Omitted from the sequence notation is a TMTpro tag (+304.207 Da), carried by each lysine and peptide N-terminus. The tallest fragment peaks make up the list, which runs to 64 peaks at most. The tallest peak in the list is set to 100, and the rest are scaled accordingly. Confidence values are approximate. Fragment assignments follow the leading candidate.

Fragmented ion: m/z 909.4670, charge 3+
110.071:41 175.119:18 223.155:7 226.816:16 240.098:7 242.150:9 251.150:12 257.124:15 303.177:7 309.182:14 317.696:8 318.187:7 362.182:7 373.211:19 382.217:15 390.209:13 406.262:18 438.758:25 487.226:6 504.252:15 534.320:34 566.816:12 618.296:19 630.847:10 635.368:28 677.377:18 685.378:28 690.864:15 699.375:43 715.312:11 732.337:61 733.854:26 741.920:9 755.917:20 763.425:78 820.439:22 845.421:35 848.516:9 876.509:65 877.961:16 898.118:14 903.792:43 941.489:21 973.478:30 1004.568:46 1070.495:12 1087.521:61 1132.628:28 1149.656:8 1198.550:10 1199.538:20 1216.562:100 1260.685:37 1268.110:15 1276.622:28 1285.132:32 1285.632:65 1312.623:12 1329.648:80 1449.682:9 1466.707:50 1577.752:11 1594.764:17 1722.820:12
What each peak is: 1216.562 = y10, 1329.648 = y11, 763.425 = b4, 876.509 = b5, 732.337 = y6, 1087.521 = y9, 1466.707 = y12, 1004.568 = b6, 699.375 = b9^2, 903.792 = prec-NH3^3, 110.071 = imm. H, 1260.685 = b8, 845.421 = y7, 534.320 = b2, 973.478 = y8, 1132.628 = b7, 635.368 = b3, 733.854 = y12^2, 820.439 = b11^2, 941.489 = b13^2, 1199.538 = y10-NH3, 755.917 = b10^2, 618.296 = y5, 406.262 = b1, 175.119 = y1, 1594.764 = y13, 257.124 = QQ internal, 690.864 = b9-NH3^2, 504.252 = y4, 390.209 = y3, 251.150 = HL internal, 1312.623 = y11-NH3, 1070.495 = y9-NH3, 1722.820 = y14, 715.312 = y6-NH3, 1577.752 = y13-NH3, 1198.550 = y10-H2O, 848.516 = a5, 242.150 = QL internal, 1449.682 = y12-NH3, 303.177 = y2, 223.155 = HL-CO internal, 487.226 = y4-NH3
Ranking:
1) TQTQLQQQHLENQINNNSQR, probability 99%
Modified residues: only the fixed ones
Calculated mass: 2725.3817 Da
Backbone bonds with an ion: 19 of 19
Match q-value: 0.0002
Observed mass: 2725.379 Da

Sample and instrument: Protease: trypsin. The data come from Orbitrap Fusion Lumos.